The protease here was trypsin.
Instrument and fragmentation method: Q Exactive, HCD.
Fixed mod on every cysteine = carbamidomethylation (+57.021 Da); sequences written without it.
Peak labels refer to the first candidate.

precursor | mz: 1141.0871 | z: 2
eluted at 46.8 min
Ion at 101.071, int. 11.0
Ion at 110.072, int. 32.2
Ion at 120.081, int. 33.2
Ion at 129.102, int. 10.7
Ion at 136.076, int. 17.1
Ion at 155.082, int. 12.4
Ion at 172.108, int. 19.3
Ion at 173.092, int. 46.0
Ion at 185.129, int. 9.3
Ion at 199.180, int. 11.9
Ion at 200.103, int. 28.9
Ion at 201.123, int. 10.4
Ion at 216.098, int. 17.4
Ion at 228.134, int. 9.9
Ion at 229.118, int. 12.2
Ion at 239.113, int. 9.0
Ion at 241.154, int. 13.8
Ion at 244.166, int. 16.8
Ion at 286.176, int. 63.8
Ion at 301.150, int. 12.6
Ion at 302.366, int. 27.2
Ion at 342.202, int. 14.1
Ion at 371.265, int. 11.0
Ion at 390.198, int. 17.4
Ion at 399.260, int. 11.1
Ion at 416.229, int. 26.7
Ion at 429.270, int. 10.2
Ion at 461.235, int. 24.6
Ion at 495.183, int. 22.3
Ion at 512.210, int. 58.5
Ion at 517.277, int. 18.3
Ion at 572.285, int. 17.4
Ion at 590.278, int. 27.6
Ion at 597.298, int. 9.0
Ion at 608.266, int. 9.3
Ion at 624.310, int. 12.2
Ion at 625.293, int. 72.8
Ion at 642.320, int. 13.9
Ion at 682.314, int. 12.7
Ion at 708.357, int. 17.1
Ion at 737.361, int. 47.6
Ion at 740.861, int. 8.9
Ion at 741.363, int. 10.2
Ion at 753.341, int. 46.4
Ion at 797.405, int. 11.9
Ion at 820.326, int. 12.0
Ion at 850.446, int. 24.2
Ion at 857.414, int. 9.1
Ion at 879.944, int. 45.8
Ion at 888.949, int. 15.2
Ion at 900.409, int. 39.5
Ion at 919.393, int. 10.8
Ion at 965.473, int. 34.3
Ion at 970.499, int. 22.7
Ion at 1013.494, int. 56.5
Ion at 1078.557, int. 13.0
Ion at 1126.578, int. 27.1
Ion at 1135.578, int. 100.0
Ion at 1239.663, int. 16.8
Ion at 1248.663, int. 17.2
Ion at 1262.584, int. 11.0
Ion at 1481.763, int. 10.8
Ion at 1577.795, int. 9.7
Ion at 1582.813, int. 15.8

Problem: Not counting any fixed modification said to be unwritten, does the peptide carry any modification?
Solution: No, none.

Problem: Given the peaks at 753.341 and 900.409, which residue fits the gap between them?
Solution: The residue matching the gap of 147.068 is phenylalanine (F), residue mass 147.068.

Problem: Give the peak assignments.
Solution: 390.198 y3+ +NEK, 461.235 y4+ +A, 590.278 y5+ +E, 753.341 y6+ +Y, 900.409 y7+ +F, 1013.494 y8+ +L, 1126.578 y9+ +I, 1239.663 y10+ +L, 1481.763 y12+ +NQ, 1582.813 y13+ +T, 173.092 b2+ +TA, 286.176 b3+ +L, 399.260 b4+ +I, 129.102 y1-H2O+, 155.082 b2-H2O+, 371.265 a4+, 342.202 int LID, 101.071 immonium Q, 120.081 immonium F, 136.076 immonium Y

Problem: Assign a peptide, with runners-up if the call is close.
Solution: TALIDGQTNQLILFYEANEK
Match confidence: 99%

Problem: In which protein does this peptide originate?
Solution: Uncharacterized protein (JBJ86_07855, A0AAN5PHF9), residues 93 to 112 (shared; other genes: 1).

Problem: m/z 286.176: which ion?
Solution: What appears at m/z 286.176 is b3+, namely the first 3 residues (TAL), charge 1+.